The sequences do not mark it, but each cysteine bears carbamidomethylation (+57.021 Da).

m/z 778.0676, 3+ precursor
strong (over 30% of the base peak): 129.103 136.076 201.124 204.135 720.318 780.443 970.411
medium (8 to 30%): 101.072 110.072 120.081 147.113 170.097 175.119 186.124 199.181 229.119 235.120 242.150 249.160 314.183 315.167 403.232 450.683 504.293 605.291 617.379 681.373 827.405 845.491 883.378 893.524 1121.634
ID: IYPHGLVLLDLQSYDSDAQGK, probability 0.99
PTMs: none; Chemical formula: C105H162N26O34; Theoretical neutral mass: 2331.1747 Da; Intensity explained: 83%; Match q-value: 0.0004; Precursor neutral mass: 2331.181 Da
Annotated peaks: 136.076 [Y immonium], 720.318 [y7], 970.411 [y9], 780.443 [b7], 201.124 [int. LD-CO], 129.103 [y1-H2O], 204.135 [y2], 1121.634 [b10], 249.160 [a2], 403.232 [y4], 605.291 [y6], 504.293 [int. PHGLV], 101.072 [Q immonium], 147.113 [y1], 883.378 [y8], 893.524 [b8], 315.167 [y3-NH3], 229.119 [int. LD], 242.150 [int. LQ], 617.379 [int. PHGLVL], 235.120 [int. PH], 110.072 [H immonium], 186.124 [y2-H2O], 314.183 [y3-H2O], 681.373 [b6]

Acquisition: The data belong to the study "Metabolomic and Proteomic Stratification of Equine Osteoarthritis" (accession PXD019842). In terms of species, the sample is from Equus caballus. Sample conditions: material: synovial fluid; extract: ProteoMiner depleted. The digesting enzyme was trypsin. Source instrument: Q Exactive.